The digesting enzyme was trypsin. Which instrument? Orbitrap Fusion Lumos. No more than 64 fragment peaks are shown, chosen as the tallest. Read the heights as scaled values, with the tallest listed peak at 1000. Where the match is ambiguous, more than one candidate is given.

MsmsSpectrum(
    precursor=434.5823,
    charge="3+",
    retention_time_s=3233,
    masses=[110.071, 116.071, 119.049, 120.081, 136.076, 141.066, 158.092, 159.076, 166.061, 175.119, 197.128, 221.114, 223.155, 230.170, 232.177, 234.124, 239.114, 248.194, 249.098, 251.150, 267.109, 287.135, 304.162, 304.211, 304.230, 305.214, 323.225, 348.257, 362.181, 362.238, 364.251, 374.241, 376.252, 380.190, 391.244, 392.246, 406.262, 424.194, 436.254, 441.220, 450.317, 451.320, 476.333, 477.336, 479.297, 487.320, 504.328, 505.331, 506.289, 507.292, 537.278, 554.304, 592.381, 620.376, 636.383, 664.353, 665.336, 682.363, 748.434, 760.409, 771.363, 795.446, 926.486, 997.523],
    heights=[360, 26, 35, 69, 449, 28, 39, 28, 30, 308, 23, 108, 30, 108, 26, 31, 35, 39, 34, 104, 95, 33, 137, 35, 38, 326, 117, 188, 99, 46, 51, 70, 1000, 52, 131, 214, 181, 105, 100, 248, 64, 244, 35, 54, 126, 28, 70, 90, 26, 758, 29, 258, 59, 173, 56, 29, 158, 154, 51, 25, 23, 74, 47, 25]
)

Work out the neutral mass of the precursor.
From (m/z − 1.00728) × 3 we get 1300.725 Da.

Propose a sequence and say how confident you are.
[TMTpro]-AMLQLHER
P(correct): 99%
Other contenders: nothing close

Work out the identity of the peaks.
110.071 -> immonium H, 158.092 -> y1-17, 175.119 -> y1, 221.114 -> y3^2, 223.155 -> internal LH-28, 239.114 -> internal HE-28, 249.098 -> internal HE-18, 251.150 -> internal LH, 267.109 -> internal HE, 287.135 -> y2-17, 304.162 -> y2, 305.214 -> tag ion, 348.257 -> a1, 362.181 -> internal LHE-18, 376.252 -> b1, 380.190 -> internal LHE, 424.194 -> y3-17, 441.220 -> y3, 479.297 -> a2, 507.292 -> b2, 537.278 -> y4-17, 554.304 -> y4, 592.381 -> a3, 620.376 -> b3, 664.353 -> y5-18, 665.336 -> y5-17, 682.363 -> y5, 748.434 -> b4, 795.446 -> y6, 926.486 -> y7

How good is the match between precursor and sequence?
By calculation the m/z is 434.5822, which means an error of +0.3 ppm.

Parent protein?
Integrator complex subunit 4 (Ints4, Q8CIM8), residues 219 to 226.